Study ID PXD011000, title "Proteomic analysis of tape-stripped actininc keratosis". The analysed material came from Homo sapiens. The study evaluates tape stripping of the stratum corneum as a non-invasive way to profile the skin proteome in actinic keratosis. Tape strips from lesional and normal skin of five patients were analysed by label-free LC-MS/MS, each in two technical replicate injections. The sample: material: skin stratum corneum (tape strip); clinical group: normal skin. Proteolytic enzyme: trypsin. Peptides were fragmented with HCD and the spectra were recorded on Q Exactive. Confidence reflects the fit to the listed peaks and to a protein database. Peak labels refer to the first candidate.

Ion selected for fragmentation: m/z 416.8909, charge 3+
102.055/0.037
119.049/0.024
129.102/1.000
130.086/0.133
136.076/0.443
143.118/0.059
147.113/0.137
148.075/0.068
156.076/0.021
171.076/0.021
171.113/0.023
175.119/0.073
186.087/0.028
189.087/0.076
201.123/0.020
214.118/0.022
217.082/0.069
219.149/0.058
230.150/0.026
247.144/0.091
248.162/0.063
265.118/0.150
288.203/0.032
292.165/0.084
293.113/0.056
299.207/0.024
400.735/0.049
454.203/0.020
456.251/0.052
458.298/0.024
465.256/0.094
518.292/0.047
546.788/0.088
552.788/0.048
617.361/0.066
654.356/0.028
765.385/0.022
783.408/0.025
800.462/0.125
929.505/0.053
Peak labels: 147.113 is y1, 248.162 is y2, 458.298 is y4, 800.462 is y7, 400.735 is y7++, 929.505 is y8, 465.256 is y8++, 546.788 is y9++, 130.086 is y1-NH3, 230.150 is y2-H2O, 456.251 is y8-H2O++, 129.102 is a1, 292.165 is a2, 265.118 is int(YE-CO), 293.113 is int(YE), 102.055 is imm(E), 136.076 is imm(Y)
Likeliest peptide: (+57.02)-VYEGERPLTK - highly likely
Mods: carbamidomethylation on the N-terminus
Formula: C55H89N15O18
Theoretical neutral mass: 1247.6510 Da
Error: -0.1 ppm
Intensity explained: 73%
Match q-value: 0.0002
Protein's organism: Homo sapiens
Stretches of unproven order: G4-R6, P7-L8